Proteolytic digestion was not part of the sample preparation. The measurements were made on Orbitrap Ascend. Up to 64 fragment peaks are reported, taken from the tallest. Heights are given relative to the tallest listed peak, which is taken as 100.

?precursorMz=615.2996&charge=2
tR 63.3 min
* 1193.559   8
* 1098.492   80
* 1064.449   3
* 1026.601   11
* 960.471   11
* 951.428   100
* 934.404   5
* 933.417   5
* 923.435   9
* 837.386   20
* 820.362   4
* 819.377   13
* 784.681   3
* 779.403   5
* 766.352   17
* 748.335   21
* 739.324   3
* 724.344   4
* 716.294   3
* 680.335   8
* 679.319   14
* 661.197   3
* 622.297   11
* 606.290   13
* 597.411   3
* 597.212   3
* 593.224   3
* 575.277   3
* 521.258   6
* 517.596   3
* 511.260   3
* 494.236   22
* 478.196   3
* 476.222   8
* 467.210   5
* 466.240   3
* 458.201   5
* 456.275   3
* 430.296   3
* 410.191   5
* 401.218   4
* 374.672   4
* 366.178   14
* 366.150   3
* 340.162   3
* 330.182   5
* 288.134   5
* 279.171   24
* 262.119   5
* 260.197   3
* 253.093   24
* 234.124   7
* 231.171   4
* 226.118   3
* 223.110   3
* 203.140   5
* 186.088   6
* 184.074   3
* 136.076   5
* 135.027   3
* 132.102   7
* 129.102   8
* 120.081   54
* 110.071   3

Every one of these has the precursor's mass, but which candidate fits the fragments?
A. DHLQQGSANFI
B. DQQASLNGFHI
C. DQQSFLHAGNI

A, peptide DHLQQGSANFI.

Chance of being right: 99%
Marked peaks: 132.102 (y1) | 279.171 (y2) | 253.093 (b2) | 366.178 (b3) | 494.236 (b4) | 622.297 (b5) | 679.319 (b6) | 340.162 (b6^2) | 766.352 (b7) | 837.386 (b8) | 951.428 (b9) | 476.222 (b9^2) | 1098.492 (b10) | 960.471 (y9-NH3) | 748.335 (b7-H2O) | 374.672 (b7-H2O^2) | 819.377 (b8-H2O) | 820.362 (b8-NH3) | 410.191 (b8-H2O^2) | 933.417 (b9-H2O) | 934.404 (b9-NH3) | 467.210 (b9-H2O^2) | 466.240 (a4) | 923.435 (a9) | 606.290 (parent-H2O^2) | 186.088 (internal QG) | 234.124 (internal NF-CO) | 262.119 (internal NF) | 110.071 (imm H) | 120.081 (imm F)